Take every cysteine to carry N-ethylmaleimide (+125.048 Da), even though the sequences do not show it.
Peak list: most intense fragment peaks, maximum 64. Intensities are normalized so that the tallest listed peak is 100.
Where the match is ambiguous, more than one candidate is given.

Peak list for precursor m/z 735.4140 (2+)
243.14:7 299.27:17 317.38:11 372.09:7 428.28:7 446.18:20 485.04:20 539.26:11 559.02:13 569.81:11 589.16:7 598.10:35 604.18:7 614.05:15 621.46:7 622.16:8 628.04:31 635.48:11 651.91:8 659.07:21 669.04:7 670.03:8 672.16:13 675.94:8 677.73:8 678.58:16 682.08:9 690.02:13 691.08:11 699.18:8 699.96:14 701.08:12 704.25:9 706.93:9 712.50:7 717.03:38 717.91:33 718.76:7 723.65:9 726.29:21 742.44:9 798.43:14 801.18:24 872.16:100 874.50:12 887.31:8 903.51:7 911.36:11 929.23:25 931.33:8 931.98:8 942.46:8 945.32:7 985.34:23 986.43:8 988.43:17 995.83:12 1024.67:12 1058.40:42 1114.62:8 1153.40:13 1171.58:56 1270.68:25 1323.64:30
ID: AQVLEQEIIEGLK, 0.99
Mods: none
Molecular formula: C65H112N16O22
Monoisotopic mass: 1468.8137 Da
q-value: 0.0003
Stretches of unproven order: G11-L12
Annotated peaks:
- 243.14: y2-NH3
- 299.27: b3 or y3-H2O
- 428.28: y4-H2O
- 446.18: y4
- 559.02: y5
- 669.04: b6
- 672.16: y6
- 699.96: y12(2+)
- 726.29: parent-H2O(2+)
- 798.43: b7
- 801.18: y7
- 911.36: b8
- 929.23: y8
- 1024.67: b9
- 1058.40: y9
- 1153.40: b10
- 1171.58: y10
- 1270.68: y11
- 1323.64: b12

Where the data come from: The sample was digested using trypsin. Measured on Orbitrap Fusion Lumos (CID). Fragments were measured at unit resolution, so match them within 0.5 m/z.